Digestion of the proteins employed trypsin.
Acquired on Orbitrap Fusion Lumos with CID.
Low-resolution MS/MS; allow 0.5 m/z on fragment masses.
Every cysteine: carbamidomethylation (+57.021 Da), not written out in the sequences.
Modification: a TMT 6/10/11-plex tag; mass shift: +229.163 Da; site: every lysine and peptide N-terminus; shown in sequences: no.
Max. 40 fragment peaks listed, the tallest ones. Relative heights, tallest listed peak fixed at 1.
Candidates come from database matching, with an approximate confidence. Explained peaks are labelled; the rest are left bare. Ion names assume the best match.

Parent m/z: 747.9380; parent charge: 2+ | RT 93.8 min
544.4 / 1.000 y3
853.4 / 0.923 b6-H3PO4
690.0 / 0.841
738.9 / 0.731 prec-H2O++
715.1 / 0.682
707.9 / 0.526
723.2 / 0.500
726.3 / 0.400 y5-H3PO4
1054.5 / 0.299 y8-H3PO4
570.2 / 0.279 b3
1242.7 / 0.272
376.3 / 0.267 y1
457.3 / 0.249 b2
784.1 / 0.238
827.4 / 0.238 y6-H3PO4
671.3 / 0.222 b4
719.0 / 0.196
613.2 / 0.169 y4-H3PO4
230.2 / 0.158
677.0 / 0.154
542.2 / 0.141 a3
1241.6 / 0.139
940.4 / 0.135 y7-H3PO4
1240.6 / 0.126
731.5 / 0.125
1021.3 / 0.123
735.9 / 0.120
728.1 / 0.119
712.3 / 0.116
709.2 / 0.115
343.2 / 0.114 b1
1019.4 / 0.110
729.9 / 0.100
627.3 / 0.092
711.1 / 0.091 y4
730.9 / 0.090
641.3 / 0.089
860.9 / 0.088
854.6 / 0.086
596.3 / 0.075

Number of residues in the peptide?
9 residues in total.

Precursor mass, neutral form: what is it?
First m/z − 1.00728, then × 2: 1493.861 Da.

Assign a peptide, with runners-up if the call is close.
LNLTLS[Phospho]PAK
Confidence in the match: firm